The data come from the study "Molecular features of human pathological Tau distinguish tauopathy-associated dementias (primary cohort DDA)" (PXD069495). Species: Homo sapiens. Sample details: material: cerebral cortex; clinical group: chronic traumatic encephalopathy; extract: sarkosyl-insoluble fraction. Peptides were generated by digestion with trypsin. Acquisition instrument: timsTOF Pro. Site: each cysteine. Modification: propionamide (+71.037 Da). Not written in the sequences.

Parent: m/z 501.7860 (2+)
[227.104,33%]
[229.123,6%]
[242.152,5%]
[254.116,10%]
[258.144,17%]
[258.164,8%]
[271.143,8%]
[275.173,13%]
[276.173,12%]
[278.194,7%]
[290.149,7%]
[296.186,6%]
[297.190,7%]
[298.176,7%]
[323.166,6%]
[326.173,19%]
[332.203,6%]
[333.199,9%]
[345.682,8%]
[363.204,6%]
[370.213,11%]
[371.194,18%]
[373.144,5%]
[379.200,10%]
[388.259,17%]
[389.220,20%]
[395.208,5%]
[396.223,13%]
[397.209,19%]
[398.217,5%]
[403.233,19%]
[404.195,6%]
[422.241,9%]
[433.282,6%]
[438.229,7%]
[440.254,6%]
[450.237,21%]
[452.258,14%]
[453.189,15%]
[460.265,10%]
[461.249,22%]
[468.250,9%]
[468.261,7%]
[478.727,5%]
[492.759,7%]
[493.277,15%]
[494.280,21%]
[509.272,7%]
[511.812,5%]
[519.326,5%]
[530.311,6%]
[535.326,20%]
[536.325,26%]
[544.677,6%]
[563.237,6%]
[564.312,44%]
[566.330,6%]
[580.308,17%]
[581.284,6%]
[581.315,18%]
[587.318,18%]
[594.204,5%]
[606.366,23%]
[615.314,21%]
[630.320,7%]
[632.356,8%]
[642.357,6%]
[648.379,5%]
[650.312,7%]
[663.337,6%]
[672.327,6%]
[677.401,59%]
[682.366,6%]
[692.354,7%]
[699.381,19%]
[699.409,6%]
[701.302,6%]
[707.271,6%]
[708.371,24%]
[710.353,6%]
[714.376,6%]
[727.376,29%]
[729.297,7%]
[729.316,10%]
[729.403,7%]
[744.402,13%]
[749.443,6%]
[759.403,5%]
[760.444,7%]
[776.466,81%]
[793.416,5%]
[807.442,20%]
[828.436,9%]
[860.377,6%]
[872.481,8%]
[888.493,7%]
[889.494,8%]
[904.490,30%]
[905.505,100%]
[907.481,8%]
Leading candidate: PEVAAFLQK 0.99
Chemical formula: C47H75N11O13
Theoretical neutral mass: 1001.5546 Da
Error: +2.9 ppm
Bonds covered: 7 of 8
Organism: Homo sapiens
Observed mass: 1001.557 Da
Order taken from the database: Q8-K9
Annotation:
b2: 227.104
VAA internal: 242.152
y2-NH3: 258.144
y2: 275.173
AAF internal: 290.149
a3: 298.176
b3: 326.173
EVAA internal: 371.194
b4-H2O: 379.200
y3: 388.259
FLQ internal: 389.220
b4: 397.209
AAFL internal: 403.233
a5: 440.254
b5-H2O: 450.237
b5: 468.250
parent-NH3(2+): 493.277
y4: 535.326
a6: 587.318
y5: 606.366
b6: 615.314
y6: 677.401
y7: 776.466
y8-NH3: 888.493
y8-NH3 13C: 889.494
y8: 905.505